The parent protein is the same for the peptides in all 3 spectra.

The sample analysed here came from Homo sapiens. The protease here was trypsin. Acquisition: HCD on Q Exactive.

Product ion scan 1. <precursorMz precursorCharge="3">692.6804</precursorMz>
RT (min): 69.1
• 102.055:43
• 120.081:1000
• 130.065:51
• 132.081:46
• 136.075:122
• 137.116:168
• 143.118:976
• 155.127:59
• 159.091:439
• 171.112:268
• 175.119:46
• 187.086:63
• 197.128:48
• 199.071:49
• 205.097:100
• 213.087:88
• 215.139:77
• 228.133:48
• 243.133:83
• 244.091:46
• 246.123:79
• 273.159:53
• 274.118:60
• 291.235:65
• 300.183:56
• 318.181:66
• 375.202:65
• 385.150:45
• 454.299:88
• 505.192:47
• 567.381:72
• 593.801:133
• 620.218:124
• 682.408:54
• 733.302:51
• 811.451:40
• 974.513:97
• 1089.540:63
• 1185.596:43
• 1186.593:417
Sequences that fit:
1. GIFGIESWPDYEDIYK(+8)K(+8) (99%)
Peak labels: y1 (155.127) | y2 (291.235) | y3 (454.299) | y4 (567.381) | y5 (682.408) | y6 (811.451) | y7 (974.513) | y8 (1089.540) | y9 (1186.593) | y9++ (593.801) | b2 (171.112) | b3 (318.181) | b4 (375.202) | y1-H2O (137.116) | a2 (143.118) | int FG (205.097) | int PD (213.087) | int IE-CO (215.139) | int IE (243.133) | int SW-CO (246.123) | int SW (274.118) | int PDYE (505.192) | int PDYED (620.218) | int PDYEDI (733.302) | E immonium (102.055) | F immonium (120.081) | Y immonium (136.075) | W immonium (159.091)

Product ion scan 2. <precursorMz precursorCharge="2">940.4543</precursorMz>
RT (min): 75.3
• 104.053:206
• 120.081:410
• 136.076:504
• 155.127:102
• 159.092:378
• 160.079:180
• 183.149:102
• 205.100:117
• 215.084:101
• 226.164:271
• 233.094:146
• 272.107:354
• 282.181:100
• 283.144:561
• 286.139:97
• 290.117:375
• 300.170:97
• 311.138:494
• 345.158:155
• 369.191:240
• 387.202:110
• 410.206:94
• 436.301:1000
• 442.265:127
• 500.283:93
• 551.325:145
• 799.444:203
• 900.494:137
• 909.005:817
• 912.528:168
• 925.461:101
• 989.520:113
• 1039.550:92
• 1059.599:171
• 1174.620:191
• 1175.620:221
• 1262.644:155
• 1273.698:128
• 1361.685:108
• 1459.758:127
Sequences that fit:
1. MTGMGEVDFLTFDPIAK(+8) (99%)
Peak labels: y1 (155.127) | y2 (226.164) | y4 (436.301) | y5 (551.325) | y7 (799.444) | y8 (912.528) | y9 (1059.599) | y10 (1174.620) | y11 (1273.698) | y13 (1459.758) | b2 (233.094) | b3 (290.117) | b2-H2O (215.084) | b3-H2O (272.107) | a2 (205.100) | int PIA (282.181) | int GEV (286.139) | M immonium (104.053) | F immonium (120.081) | y10 13C (1175.620)

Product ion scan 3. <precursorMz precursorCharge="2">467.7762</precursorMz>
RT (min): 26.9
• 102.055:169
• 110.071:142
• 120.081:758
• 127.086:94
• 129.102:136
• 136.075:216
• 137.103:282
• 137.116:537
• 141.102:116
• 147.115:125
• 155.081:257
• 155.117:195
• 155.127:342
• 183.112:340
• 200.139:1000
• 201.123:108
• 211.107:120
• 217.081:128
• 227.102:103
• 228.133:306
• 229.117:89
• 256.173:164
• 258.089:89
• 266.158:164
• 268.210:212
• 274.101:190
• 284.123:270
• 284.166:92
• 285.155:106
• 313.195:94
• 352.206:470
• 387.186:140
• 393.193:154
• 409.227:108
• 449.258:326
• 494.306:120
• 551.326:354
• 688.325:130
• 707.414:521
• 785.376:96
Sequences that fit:
1. NLGVGPELK(+8) (99%)
Peak labels: y1 (155.127) | y2 (268.210) | y4 (494.306) | y5 (551.326) | y7 (707.414) | b2 (228.133) | b3 (285.155) | y1-H2O (137.116) | b2-NH3 (211.107) | a2 (200.139) | int GPE (284.123) | E immonium (102.055)

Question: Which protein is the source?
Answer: TATA box-binding protein-associated factor RNA polymerase I subunit B (TAF1B, Q53T94).

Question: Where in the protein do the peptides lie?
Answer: NLGVGPELK (93-101), GIFGIESWPDYEDIYKK (264-280), MTGMGEVDFLTFDPIAK (331-347).

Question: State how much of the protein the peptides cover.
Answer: The peptides include 43 of the 588 residues of the protein (7%).